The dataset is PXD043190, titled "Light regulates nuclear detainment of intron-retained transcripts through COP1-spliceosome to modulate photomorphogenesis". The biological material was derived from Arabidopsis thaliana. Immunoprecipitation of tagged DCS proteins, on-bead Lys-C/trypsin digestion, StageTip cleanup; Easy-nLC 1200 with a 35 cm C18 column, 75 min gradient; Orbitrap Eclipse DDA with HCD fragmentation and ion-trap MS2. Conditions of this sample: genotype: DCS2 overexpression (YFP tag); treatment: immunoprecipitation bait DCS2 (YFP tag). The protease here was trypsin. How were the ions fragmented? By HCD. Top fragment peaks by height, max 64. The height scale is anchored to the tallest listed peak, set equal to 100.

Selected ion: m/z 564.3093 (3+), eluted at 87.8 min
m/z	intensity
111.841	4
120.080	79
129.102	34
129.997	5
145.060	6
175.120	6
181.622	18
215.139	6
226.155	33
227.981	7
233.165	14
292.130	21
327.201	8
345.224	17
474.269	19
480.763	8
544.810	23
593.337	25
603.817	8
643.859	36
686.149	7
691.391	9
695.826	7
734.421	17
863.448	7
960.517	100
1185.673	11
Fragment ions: 175.120 = y1 +R; 345.224 = y3 +GI; 474.269 = y4 +E; 734.421 = y6 +FI; 960.517 = y8 +PE; 480.763 = y8^2+; 544.810 = y9^2+ +K; 1185.673 = y10 +P; 593.337 = y10^2+; 643.859 = y11^2+ +T; 145.060 = b2 +SG; 292.130 = b3 +F; 691.391 = y12-H2O^2+; 215.139 = int IT; 226.155 = int PK; 327.201 = int TPK; 120.080 = immonium F
Possible sequences:
  SGFITPKPEFIEGIR (99%)
Modified residues: none | Molecular formula: C79H123N19O22 | Monoisotopic mass: 1689.9090 Da | Precursor mass error: -1.7 ppm | Stretches of unproven order: S1-G2, P8-E9, F10-I11, G13-I14